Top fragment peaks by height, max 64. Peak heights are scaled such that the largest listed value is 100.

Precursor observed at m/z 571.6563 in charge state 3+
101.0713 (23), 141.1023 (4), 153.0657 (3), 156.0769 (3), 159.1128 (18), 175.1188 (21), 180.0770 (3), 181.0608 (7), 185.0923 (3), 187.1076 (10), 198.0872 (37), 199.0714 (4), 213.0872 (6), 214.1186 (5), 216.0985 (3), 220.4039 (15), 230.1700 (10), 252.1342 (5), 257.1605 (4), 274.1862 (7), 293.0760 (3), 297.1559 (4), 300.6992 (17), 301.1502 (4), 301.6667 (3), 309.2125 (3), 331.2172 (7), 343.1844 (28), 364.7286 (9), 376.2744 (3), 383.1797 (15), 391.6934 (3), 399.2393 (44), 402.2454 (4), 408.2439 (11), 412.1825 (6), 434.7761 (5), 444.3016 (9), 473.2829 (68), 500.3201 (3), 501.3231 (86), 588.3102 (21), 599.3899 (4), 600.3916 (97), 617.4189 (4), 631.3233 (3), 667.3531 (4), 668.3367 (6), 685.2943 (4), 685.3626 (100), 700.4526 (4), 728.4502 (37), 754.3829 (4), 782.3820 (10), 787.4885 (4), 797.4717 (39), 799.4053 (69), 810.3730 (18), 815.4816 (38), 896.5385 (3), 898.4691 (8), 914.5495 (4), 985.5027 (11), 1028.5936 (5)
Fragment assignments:
y(1)+	175.1188
y(2)+	274.1862
y(3)+	402.2454
y(4)+	473.2829
y(5)+	588.3102
y(6)+	685.3626
y(6)++	343.1844
y(7)+	799.4053
y(8)+	898.4691
y(9)+	985.5027
b(1)+	331.2172
b(2)+	444.3016
b(3)+	501.3231
b(4)+	600.3916
b(5)+	728.4502
b(6)+	815.4816
b(7)+	914.5495
b(8)+	1028.5936
y(2)-NH3+	257.1605
y(6)-H2O+	667.3531
y(6)-NH3+	668.3367
y(7)-NH3+	782.3820
y(7)-NH3++	391.6934
b(6)-H2O+	797.4717
b(7)-H2O+	896.5385
a(5)+	700.4526
a(6)+	787.4885
SV-CO internal	159.1128
PD-CO internal	185.0923
SV internal	187.1076
QS-H2O internal	198.0872
PD internal	213.0872
VN internal	214.1186
QS internal	216.0985
SVN internal	301.1502
PDAQ internal	412.1825
imm Q	101.0713
whole tag	230.1700
Leading candidate: [TMT6plex]-TLGVQSVNPDAQVR [99%]
Mods: a TMT 6/10/11-plex tag on the N-terminus; Elemental formula: C70[13C]4H126N21[15N]O24; Calculated mass: 1711.9420 Da; Error: +3.0 ppm; Matched intensity: 80%; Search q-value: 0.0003; Precursor neutral mass: 1711.947 Da; Termini: one end was not made by the enzyme; Order not shown by the fragments: none

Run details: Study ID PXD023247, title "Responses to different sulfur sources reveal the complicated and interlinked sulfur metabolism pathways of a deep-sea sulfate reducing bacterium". This one is from Oceanidesulfovibrio marinus. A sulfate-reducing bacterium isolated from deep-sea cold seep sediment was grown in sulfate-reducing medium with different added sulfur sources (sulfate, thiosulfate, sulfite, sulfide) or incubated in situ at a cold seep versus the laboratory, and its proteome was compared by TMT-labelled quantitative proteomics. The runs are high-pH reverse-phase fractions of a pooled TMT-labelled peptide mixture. Sample details: run type: fraction series; strain: CS1; material: cells. Enzyme used for proteolysis: trypsin. MS/MS on Q Exactive Plus, fragmentation by HCD.